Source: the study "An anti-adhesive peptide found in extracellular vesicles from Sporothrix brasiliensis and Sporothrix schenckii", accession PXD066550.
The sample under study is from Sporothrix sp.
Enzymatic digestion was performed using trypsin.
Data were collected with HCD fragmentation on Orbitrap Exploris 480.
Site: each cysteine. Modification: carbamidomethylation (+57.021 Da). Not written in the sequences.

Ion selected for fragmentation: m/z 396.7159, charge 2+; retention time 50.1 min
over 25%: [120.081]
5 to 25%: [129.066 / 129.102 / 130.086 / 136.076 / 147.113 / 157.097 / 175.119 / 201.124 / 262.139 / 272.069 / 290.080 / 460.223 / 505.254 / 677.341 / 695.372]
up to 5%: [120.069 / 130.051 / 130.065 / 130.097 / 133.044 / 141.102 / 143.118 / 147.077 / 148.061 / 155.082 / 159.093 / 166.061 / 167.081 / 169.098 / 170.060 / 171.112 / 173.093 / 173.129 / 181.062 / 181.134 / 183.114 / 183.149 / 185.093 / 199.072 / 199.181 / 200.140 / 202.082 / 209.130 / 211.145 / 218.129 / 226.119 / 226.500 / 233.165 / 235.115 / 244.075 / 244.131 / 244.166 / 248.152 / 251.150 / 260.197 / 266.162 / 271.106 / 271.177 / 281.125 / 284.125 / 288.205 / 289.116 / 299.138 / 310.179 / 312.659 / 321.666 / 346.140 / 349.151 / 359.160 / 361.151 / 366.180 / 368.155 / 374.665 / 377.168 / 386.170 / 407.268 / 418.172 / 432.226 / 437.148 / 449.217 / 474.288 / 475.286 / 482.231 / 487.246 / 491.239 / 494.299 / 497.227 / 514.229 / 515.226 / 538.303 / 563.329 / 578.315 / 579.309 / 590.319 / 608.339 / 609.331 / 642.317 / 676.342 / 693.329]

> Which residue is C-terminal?
K, that is, lysine.

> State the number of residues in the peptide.
7 residues long.

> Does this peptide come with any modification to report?
Modifications to report: none.

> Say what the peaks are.
m/z 147.113: y1
m/z 260.197: y2
m/z 407.268: y3
m/z 494.299: y4
m/z 608.339: y5
m/z 695.372: y6
m/z 185.093: b2
m/z 299.138: b3
m/z 386.170: b4
m/z 129.102: y1-H2O
m/z 130.086: y1-NH3
m/z 167.081: b2-H2O
m/z 281.125: b3-H2O
m/z 368.155: b4-H2O
m/z 515.226: b5-H2O
m/z 157.097: a2
m/z 202.082: int(SN)
m/z 271.106: int(SNS-H2O)
m/z 289.116: int(SNS)
m/z 349.151: int(NSF)
m/z 120.081: Imm-F

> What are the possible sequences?
PSNSFIK (99%)

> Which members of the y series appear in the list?
y1, y2, y3, y4, y5 and y6.

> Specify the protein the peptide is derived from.
Phosphomannomutase (PMM1, A0ABP0BSR1, Sporothrix eucalyptigena), residues 97 to 103.

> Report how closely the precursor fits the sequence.
We calculate m/z 396.7162, so the error is -0.6 ppm.